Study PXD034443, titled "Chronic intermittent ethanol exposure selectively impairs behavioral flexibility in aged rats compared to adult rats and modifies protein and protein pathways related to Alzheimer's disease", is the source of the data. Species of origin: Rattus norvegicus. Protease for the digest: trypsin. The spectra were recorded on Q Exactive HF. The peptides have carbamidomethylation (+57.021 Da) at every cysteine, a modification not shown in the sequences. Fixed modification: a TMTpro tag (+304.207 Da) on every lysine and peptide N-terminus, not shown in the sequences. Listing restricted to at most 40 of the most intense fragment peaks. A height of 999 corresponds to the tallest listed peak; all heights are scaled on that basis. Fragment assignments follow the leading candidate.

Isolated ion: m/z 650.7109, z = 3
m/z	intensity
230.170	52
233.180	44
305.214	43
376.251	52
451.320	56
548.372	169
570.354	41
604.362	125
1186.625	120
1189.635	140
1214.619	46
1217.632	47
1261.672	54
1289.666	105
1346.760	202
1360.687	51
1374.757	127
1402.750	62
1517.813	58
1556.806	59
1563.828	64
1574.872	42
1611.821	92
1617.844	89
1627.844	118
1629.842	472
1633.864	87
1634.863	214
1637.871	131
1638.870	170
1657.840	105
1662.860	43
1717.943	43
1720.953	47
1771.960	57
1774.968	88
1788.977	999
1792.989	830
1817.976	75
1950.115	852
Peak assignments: none made
Top candidate: no reliable match